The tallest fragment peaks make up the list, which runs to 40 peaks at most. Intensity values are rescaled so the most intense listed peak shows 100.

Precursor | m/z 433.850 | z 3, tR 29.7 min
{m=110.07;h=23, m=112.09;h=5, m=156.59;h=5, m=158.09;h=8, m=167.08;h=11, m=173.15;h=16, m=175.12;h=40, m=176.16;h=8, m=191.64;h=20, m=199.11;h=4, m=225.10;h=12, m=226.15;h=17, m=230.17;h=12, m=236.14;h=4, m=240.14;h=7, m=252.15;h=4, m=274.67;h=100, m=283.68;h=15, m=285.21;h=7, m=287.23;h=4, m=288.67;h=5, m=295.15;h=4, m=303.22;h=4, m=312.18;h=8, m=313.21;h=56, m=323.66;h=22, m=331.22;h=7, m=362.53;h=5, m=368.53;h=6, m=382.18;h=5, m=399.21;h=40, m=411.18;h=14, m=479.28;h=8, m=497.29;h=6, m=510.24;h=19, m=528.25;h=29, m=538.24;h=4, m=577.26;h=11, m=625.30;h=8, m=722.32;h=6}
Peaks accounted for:
* 175.12 = y1
* 312.18 = y2
* 156.59 = y2++
* 399.21 = y3
* 528.25 = y4
* 625.30 = y5
* 411.18 = b1
* 158.09 = y1-NH3
* 295.15 = y2-NH3
* 382.18 = y3-NH3
* 510.24 = y4-H2O
* 577.26 = b3-H3PO4
* 110.07 = immonium H
* 112.09 = immonium R-NH3
* 230.17 = intact tag
Sequences that fit:
* (+229.16)-T(+79.97)PS(+79.97)PESHR (0.99)
Formula: C45[13C]4H81N14[15N]O22P2
Calculated mass: 1298.5260 Da
Share of listed intensity explained: 39%
Bond coverage: 6 of 7
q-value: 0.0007
Protein match: Microtubule-associated protein 1S (MAP1S, Q66K74)
Organism: Homo sapiens
Residues whose order the peaks leave open: P2-S3

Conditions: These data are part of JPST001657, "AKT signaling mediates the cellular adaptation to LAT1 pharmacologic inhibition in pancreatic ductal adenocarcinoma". Taxon: Homo sapiens. The digesting enzyme was trypsin. The instrument in this experiment was Q Exactive.